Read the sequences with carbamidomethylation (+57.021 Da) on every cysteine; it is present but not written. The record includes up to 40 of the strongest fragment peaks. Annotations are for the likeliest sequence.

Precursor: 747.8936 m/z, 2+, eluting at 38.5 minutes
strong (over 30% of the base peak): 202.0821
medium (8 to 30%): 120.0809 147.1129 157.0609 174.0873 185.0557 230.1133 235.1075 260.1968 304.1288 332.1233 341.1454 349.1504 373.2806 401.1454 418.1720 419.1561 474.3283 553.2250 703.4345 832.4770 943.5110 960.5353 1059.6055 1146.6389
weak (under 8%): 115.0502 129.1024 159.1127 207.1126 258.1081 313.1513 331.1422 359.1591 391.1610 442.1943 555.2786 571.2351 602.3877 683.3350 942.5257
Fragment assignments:
mz,ion
147.1129,y1
260.1968,y2
373.2806,y3
474.3283,y4
602.3877,y5
703.4345,y6
832.4770,y7
960.5353,y8
1059.6055,y9
1146.6389,y10
202.0821,b2
349.1504,b3
129.1024,y1-H2O
942.5257,y8-H2O
943.5110,y8-NH3
185.0557,b2-NH3
331.1422,b3-H2O
332.1233,b3-NH3
418.1720,b4-H2O
419.1561,b4-NH3
174.0873,a2
207.1126,internal FS-CO
230.1133,internal TQ
235.1075,internal FS
258.1081,internal QE
341.1454,internal QET-H2O
359.1591,internal QET
120.0809,immonium F
Suggested sequence: SNFSVQETQTLLK (0.99)
PTMs: none
Elemental formula: C65H107N17O23
Precursor mass error: +0.0 ppm
Intensity explained: 80%

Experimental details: Sample details: run type: standard. Precursors were fragmented using HCD. Origin: chemical peptide synthesis.